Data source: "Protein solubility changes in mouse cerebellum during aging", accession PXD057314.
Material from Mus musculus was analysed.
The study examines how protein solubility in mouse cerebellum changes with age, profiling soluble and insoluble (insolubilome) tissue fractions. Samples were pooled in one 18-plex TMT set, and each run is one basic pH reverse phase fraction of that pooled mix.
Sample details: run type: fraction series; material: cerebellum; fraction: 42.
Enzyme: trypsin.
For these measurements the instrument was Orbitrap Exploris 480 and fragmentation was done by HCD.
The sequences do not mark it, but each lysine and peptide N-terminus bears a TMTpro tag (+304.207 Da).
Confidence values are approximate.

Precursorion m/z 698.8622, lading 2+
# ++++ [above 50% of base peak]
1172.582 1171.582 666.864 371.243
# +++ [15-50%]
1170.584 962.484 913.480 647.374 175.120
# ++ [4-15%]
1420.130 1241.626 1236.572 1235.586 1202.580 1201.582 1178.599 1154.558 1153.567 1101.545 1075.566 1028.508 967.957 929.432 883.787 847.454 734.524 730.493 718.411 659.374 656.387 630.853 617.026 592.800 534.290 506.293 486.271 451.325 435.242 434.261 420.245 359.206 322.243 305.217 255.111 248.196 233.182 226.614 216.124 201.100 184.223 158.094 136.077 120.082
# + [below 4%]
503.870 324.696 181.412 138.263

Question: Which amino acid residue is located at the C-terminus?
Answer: R (arginine).

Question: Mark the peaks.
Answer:
y1	175.12
y3	435.24
b1	420.25
b2	534.29
b3	647.37
b4	718.41
b5	847.45
b6	962.48
b7	1075.57
y1-NH3	158.09
y3-CH4SO	371.24
y4-CH4SO	486.27
y8-CH4SO	913.48
a2	506.29
p-CH4SO(2+)	666.86
tag ion	305.22

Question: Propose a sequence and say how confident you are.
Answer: DNLAEDIM[Oxidation]R (99%)